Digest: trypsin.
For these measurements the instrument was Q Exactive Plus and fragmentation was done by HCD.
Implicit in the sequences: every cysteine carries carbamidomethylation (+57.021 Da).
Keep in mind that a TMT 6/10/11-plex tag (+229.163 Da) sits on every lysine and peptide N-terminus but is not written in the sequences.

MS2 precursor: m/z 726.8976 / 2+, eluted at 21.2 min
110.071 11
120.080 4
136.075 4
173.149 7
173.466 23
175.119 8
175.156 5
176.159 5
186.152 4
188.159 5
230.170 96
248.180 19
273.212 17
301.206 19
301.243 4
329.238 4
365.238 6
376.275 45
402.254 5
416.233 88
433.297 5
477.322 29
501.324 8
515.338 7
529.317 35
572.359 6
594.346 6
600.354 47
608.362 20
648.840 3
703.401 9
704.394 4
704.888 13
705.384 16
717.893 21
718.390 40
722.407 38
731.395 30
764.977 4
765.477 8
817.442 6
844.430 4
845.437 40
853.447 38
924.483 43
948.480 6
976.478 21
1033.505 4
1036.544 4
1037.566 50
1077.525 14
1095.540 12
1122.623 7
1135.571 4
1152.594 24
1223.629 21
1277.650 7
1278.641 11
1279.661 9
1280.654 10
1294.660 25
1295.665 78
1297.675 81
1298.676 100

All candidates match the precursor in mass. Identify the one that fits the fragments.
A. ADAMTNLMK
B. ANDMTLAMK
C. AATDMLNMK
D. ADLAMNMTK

D, ADLAMNMTK.

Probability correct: 99%
Ion assignments: cleaved tag 230.170 | a1+ 273.212 | b1+ 301.206 | y1+ 376.275 | b2+ 416.233 | y2+ 477.322 | a3+ 501.324 | b3+ 529.317 | a4+ 572.359 | b4+ 600.354 | y3+ 608.362 | a5+ 703.401 | y4-H2O+ 704.394 | y4-NH3+ 705.384 | p-H2O++ 717.893 | p-NH3++ 718.390 | y4+ 722.407 | b5+ 731.395 | a6+ 817.442 | b6+ 845.437 | y5+ 853.447 | y6+ 924.483 | a7+ 948.480 | b7+ 976.478 | y7+ 1037.566 | b8+ 1077.525 | y8-NH3+ 1135.571 | y8+ 1152.594